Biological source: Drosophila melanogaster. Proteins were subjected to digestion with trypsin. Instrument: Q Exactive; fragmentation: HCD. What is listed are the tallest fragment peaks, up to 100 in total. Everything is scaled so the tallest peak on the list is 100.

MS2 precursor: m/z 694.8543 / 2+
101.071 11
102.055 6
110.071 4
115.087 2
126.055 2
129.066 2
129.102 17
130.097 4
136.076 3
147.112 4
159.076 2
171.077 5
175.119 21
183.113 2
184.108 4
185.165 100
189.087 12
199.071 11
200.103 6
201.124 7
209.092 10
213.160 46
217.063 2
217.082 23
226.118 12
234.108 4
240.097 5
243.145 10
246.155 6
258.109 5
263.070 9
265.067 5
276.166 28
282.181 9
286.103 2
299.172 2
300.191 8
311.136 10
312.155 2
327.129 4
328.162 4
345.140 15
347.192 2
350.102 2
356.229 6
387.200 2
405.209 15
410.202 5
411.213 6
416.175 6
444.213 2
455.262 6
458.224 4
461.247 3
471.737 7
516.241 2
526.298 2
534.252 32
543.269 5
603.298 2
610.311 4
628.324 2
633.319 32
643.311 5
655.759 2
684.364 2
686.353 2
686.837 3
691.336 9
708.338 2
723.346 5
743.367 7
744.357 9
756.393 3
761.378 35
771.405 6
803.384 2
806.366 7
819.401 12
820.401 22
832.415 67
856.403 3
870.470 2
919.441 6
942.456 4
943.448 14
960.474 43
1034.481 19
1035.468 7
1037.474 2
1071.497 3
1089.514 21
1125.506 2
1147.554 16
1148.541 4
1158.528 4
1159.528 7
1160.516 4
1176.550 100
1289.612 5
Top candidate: VLSEQAQVEETR 99%
Precursor error: -0.2 ppm
Share of listed intensity explained: 70%
Cleavages seen: 10 of 11
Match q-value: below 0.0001
Protein match: Nuclear pore complex protein Nup154 (Nup154, Q9V463)
Protein positions: 747-758
Stretches of unproven order: V1-L2
Fragment matches: 101.071 = imm Q | 102.055 = imm E | 175.119 = y1 | 183.113 = int. LS-18 | 185.165 = a2 | 189.087 = int. SE-28 | 199.071 = int. SE-18 | 200.103 = int. QA | 201.124 = int. LS | 213.160 = b2 | 217.082 = int. SE | 240.097 = int. EQ-18 | 258.109 = int. EQ | 276.166 = y2 | 282.181 = b3-18 | 299.172 = int. AQV | 300.191 = b3 | 327.129 = int. SEQ-18 | 328.162 = int. QAQ | 345.140 = int. SEQ | 387.200 = y3-18 | 405.209 = y3 | 416.175 = int. SEQA | 458.224 = int. LSEQ | 471.737 = y8-18^2 | 516.241 = y4-18 | 534.252 = y4 | 628.324 = b6 | 633.319 = y5 | 743.367 = y6-18 | 744.357 = y6-17 | 756.393 = b7 | 761.378 = y6 | 832.415 = y7 | 942.456 = y8-18 | 943.448 = y8-17 | 960.474 = y8 | 1071.497 = y9-18 | 1089.514 = y9 | 1158.528 = y10-18 | 1159.528 = y10-17 | 1176.550 = y10